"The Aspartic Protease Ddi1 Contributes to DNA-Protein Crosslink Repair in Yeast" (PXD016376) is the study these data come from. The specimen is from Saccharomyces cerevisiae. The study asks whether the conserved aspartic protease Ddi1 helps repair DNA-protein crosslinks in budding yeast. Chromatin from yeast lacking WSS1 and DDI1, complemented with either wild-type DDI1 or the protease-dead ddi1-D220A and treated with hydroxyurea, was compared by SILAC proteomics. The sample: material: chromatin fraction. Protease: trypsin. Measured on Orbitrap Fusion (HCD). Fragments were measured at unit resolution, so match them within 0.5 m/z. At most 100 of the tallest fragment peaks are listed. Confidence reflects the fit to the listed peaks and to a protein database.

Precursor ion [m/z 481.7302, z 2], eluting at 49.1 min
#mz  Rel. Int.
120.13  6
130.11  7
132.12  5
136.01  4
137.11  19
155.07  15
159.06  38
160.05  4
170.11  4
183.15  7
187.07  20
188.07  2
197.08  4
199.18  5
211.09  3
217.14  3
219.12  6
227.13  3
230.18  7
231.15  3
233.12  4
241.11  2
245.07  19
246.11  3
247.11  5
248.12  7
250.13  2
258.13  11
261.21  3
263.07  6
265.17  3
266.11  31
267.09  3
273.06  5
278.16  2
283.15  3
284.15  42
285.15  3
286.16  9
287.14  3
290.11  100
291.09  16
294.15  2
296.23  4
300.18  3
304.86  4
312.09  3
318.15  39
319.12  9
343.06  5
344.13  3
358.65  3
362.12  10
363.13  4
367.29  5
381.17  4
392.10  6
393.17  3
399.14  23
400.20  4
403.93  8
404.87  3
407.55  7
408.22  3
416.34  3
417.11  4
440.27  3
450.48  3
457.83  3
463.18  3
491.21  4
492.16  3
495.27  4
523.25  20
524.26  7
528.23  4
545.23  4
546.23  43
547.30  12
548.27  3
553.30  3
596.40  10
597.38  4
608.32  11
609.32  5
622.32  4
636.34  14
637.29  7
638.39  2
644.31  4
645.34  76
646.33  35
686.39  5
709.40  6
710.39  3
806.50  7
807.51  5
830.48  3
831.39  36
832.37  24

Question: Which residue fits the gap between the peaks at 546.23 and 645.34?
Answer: Here the gap is 99.11, a match for valine (V) with its residue mass of 99.07.

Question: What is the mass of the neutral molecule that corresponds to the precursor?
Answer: Take the m/z, subtract 1.00728, multiply what remains by 2, and you get 961.446 Da.

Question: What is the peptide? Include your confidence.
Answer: MWVFDEK(+8)
Est. probability: 99%

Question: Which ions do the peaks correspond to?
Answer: 120.13 imm F, 137.11 y1-H2O, 155.07 y1, 159.06 imm W, 266.11 y2-H2O, 284.15 y2, 290.11 a2, 300.18 b2-H2O, 318.15 b2, 381.17 y3-H2O, 399.14 y3 or b3-H2O, 417.11 b3, 528.23 y4-H2O, 546.23 y4, 547.30 y4 isotope, 645.34 y5, 646.33 y5 isotope, 831.39 y6, 832.37 y6 isotope

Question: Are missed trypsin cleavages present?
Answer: None present.

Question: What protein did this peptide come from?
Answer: Glycerol-3-phosphate dehydrogenase [NAD(+)] 2, mitochondrial (GPD2, P41911), residues 119 to 125.

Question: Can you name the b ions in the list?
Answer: b2 and b3.